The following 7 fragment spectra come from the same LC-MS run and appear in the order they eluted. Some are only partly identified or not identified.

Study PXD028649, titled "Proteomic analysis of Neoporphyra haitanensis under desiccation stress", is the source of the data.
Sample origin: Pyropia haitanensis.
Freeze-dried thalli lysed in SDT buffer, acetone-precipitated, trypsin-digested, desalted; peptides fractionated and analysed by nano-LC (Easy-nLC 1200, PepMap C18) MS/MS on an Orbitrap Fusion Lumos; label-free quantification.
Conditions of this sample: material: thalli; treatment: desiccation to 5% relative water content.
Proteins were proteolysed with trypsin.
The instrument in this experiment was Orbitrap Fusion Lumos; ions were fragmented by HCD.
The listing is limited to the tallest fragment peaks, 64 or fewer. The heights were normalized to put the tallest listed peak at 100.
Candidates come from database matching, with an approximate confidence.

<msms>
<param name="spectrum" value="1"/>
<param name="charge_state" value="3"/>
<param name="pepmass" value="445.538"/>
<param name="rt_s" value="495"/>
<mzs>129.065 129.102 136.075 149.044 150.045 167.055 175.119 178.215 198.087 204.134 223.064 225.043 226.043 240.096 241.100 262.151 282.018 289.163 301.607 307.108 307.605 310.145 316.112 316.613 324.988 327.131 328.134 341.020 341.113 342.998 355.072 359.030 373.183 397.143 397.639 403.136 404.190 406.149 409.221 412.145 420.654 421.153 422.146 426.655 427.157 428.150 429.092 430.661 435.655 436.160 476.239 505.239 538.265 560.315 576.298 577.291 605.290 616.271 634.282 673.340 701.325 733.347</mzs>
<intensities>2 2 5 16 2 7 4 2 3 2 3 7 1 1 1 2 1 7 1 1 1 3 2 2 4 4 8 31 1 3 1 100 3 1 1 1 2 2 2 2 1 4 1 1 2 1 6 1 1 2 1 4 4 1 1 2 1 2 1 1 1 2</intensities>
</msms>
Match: TAHVEYETDNR
Certainty: good, 90%
Also possible: nothing close
Mods: none
Identified fragments: 136.08 is Imm-Y; 175.12 is y1; 289.16 is y2; 404.19 is y3; 409.22 is b4; 505.24 is y4; 538.27 is b5; 616.27 is y5-H2O; 634.28 is y5; 701.33 is b6

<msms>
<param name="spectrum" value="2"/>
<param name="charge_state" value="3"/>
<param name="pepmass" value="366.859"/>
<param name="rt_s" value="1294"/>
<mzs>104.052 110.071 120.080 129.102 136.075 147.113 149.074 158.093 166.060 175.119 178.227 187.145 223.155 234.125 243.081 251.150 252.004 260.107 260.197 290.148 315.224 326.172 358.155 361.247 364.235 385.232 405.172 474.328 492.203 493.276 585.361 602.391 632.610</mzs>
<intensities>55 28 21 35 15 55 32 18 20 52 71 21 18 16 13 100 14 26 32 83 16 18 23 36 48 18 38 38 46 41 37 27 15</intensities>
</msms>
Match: LHIELSDDR at M+1
Certainty: firm, 99%
Also possible: nothing close
Mods: none
Identified fragments: 110.07 is Imm-H; 158.09 is y1-NH3; 175.12 is y1; 223.16 is a2; 251.15 is b2; 290.15 is y2; 364.24 is b3; 405.17 is y3; 492.20 is y4; 493.28 is b4

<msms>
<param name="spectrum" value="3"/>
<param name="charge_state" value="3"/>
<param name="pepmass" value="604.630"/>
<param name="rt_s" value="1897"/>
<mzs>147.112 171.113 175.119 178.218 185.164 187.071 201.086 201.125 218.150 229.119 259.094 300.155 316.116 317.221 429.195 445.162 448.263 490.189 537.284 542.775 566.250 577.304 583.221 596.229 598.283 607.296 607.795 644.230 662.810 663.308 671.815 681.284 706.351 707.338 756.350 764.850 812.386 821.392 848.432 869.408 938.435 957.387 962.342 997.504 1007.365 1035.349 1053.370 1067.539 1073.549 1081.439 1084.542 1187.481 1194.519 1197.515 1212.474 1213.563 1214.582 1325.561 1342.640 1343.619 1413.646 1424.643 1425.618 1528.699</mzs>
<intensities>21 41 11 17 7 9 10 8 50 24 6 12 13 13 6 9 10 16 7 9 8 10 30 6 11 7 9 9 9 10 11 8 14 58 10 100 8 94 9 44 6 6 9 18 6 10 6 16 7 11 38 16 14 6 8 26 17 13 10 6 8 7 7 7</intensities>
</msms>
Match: no reliable match

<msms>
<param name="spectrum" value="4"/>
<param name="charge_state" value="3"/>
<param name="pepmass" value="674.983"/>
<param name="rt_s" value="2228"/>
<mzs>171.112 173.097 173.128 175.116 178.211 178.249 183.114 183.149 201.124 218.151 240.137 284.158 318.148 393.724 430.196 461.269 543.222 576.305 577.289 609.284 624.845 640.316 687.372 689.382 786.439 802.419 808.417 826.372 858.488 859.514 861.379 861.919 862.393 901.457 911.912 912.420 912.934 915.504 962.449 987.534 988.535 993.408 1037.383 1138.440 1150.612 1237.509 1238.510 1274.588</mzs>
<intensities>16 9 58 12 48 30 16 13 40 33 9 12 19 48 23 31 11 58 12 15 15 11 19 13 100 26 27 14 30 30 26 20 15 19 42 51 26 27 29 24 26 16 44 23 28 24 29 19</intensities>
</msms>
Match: VTTADNFSYTDPIDGSVAK with a sodium ion in place of a proton (+21.982 Da) (unlocalised)
Certainty: good, 90%
Also possible: nothing close
Identified fragments: 171.11 is internal VA; 173.13 is a2; 183.11 is b2-H2O; 201.12 is b2; 218.15 is y2; 284.16 is b3-H2O; 393.72 is y8 2+; 461.27 is y5; 576.31 is y6; 689.38 is y7; 786.44 is y8; 861.38 is y16 2+; 911.91 is y17 2+; 912.42 is y17 2+ 13C; 962.45 is y18 2+; 1237.51 is b11; 1238.51 is b11 13C; 1274.59 is y12

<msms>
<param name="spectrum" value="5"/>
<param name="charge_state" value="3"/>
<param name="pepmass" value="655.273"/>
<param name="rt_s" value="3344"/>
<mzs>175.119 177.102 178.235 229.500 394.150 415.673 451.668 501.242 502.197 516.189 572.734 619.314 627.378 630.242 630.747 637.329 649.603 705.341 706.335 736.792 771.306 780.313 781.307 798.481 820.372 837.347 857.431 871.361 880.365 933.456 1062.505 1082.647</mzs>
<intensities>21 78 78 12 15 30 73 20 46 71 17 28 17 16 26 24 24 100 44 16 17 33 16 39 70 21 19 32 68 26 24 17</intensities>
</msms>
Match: GFSLSGAEDELDGFYYR and a calcium ion in place of two protons (+37.947 Da), position not fixed by the fragments
Certainty: good, 90%
Also possible: nothing close
Identified fragments: 175.12 is y1; 177.10 is a2; 501.24 is y3; 649.60 is precursor-NH3 3+; 705.34 is y5; 736.79 is y12 2+; 771.31 is y13-H2O 2+; 780.31 is y13 2+; 820.37 is y6; 871.36 is y15-H2O 2+; 880.37 is y15 2+; 933.46 is y7; 1062.51 is y8

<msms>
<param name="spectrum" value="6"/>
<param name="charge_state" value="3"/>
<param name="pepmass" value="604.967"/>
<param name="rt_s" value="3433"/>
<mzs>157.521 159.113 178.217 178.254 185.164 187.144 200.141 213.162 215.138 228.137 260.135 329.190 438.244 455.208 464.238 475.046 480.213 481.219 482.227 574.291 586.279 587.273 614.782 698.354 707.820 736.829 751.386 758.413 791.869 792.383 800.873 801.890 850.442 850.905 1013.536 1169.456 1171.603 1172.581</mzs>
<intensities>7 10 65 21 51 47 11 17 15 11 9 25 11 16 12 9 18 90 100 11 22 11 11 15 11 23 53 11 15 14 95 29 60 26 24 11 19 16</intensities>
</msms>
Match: IVSVADAVDFIAGNANAK with a calcium ion in place of two protons (+37.947 Da) (unlocalised)
Certainty: speculative, 25%
Also possible: nothing close
Identified fragments: 185.16 is a2; 200.14 is y2-H2O; 213.16 is b2; 574.29 is y6; 614.78 is y12 2+; 707.82 is y14 2+; 758.41 is y8; 791.87 is y16-H2O 2+; 800.87 is y16 2+

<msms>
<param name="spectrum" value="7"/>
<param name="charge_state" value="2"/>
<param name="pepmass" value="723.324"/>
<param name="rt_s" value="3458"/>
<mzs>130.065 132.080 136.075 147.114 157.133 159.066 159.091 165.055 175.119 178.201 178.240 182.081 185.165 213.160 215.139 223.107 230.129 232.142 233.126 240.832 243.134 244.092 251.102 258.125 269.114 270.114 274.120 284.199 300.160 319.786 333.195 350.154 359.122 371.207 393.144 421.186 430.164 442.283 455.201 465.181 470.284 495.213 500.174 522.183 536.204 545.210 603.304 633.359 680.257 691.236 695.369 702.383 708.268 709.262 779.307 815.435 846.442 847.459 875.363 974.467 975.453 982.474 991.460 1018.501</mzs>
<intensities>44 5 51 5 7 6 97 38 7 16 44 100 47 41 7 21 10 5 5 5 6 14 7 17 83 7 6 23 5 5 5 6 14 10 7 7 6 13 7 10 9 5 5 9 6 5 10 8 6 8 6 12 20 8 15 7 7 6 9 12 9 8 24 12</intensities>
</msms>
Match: VLAWYDNEWSY
Certainty: firm, 99%
Also possible: nothing close
Mods: none
Identified fragments: 136.08 is Imm-Y; 159.09 is Imm-W; 182.08 is y1; 185.17 is a2; 213.16 is b2; 230.13 is internal AW-CO; 251.10 is y2-H2O; 258.13 is internal AW; 269.11 is y2; 274.12 is internal WS; 284.20 is b3; 350.15 is internal WY; 359.12 is internal DNE; 393.14 is internal YDN; 442.28 is a4; 455.20 is y3; 465.18 is internal WYD; 470.28 is b4; 522.18 is internal YDNE; 680.26 is y5-H2O; 991.46 is b8